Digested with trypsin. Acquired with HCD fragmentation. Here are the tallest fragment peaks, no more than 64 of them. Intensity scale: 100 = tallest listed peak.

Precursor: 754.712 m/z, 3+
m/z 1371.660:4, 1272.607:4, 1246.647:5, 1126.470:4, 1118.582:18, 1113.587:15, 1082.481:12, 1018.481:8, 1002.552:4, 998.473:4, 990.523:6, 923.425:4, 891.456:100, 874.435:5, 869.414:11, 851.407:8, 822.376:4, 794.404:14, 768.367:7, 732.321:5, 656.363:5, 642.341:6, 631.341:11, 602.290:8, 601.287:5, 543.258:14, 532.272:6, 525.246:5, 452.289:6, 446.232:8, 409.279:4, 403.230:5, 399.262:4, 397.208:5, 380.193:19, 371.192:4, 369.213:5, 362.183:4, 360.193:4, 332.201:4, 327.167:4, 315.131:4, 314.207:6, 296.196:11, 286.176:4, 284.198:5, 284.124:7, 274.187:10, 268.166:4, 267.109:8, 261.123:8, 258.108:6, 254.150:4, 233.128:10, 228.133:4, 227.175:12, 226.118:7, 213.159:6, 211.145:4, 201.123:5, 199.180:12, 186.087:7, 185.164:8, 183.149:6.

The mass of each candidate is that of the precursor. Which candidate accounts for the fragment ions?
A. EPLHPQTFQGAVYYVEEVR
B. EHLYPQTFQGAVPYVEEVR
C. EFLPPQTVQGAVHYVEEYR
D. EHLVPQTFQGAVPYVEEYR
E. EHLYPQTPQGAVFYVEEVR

Option B. Matches (b and y ions) = 5 for A, 18 for B, 0 for C, 2 for D and 10 for E.

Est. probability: 99%
Interpreted peaks: 274.187 -> y_2, 403.230 -> y_3, 532.272 -> y_4, 631.341 -> y_5, 794.404 -> y_6, 891.456 -> y_7, 446.232 -> y_7^2+, 990.523 -> y_8, 1118.582 -> y_10, 1246.647 -> y_11, 267.109 -> b_2, 380.193 -> b_3, 543.258 -> b_4, 768.367 -> b_6, 869.414 -> b_7, 601.287 -> b_10^2+, 1272.607 -> b_11, 1371.660 -> b_12, 874.435 -> y_7-NH3, 362.183 -> b_3-H2O, 525.246 -> b_4-H2O, 851.407 -> b_7-H2O, 998.473 -> b_8-H2O, 186.087 -> int. QG, 226.118 -> int. PQ, 228.133 -> int. GAV, 233.128 -> int. YP-CO, 261.123 -> int. YP, 268.166 -> int. AVP, 327.167 -> int. PQT, 360.193 -> int. VPY, 602.290 -> int. PQTFQ